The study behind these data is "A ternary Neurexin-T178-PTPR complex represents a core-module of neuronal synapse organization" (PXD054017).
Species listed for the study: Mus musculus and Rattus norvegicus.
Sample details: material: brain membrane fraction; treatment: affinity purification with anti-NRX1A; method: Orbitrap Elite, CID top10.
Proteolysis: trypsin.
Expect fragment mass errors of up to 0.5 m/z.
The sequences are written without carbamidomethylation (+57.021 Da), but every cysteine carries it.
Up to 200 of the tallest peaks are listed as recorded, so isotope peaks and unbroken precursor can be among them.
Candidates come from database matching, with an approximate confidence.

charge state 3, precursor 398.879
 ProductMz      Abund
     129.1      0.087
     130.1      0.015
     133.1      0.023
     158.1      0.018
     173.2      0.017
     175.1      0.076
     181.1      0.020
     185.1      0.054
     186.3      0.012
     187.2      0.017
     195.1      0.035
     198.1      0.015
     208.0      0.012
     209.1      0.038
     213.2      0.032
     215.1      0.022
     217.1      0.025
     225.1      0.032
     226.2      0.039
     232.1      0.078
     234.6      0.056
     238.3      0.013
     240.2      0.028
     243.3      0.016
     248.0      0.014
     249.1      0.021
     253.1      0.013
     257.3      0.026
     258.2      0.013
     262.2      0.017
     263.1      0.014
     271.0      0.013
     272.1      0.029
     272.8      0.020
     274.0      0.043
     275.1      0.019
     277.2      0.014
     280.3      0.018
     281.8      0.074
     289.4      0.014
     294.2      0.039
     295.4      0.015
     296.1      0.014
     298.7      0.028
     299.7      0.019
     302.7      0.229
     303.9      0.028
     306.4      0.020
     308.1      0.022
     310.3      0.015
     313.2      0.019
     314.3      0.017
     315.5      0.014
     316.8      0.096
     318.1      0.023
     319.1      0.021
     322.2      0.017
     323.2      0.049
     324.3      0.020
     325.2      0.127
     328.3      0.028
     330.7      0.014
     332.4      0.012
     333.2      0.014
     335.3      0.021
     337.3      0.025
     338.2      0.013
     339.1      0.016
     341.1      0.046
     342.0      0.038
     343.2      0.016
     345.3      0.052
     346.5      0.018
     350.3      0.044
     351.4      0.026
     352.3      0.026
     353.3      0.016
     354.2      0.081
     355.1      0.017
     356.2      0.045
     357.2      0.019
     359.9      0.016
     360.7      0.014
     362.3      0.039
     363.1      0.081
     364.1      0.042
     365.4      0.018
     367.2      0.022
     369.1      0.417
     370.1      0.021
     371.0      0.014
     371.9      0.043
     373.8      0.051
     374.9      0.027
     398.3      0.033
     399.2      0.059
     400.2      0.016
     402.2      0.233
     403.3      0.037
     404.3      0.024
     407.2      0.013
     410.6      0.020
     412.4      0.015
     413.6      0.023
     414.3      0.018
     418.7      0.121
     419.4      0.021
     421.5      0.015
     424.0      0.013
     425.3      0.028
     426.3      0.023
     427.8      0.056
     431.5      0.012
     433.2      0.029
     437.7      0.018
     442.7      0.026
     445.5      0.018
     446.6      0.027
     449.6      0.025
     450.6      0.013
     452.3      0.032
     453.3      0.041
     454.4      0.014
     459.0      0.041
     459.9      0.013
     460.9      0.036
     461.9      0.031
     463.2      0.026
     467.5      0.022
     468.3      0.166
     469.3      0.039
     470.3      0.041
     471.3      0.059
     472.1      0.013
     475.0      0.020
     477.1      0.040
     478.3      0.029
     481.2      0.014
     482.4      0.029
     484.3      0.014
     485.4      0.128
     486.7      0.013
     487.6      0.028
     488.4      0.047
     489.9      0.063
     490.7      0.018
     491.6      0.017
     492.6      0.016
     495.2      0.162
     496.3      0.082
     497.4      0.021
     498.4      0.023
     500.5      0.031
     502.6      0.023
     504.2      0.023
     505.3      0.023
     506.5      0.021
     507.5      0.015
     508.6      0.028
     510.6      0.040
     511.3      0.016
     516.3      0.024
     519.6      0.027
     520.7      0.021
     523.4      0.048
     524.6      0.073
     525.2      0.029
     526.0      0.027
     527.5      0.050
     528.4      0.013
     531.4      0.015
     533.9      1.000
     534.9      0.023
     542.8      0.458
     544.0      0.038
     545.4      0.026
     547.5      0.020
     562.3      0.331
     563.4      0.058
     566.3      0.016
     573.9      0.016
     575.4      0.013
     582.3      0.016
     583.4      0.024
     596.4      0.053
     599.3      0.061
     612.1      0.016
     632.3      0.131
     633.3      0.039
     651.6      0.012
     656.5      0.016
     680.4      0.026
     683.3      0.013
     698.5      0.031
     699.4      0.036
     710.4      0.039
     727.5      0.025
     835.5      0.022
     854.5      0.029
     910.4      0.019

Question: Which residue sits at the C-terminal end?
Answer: R (arginine).

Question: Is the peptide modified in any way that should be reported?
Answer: The answer is no.

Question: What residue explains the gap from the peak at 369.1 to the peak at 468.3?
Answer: That is a gap of 99.2, so it matches valine (V) (residue mass 99.1).

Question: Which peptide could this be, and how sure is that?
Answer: KPDEEKVHGR
Assignment confidence: 99%
Next best: none found

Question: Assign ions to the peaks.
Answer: y1 = 175.1, b2 = 226.2, y2 = 232.1, y6-18^2 = 354.2, y6^2 = 363.1, y3 = 369.1, y3 M+1 = 370.1, y7-18^2 = 418.7, y4 = 468.3, y4 M+1 = 469.3, b4 = 470.3, y8^2 = 485.4, y9^2 = 533.9, y5 = 596.4, b5 = 599.3

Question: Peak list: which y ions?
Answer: y1, y2, y3, y4, y5, y6, y8 and y9.

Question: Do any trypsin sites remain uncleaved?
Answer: 1; cleavage was missed after K6.

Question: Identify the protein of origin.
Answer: Protein FAM81A (Fam81a, Q3UXZ6, Mus musculus), residues 293 to 302.

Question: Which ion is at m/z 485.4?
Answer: The identity of the m/z 485.4 peak is y8^2: the last 8 residues (DEEKVHGR), charge 2+.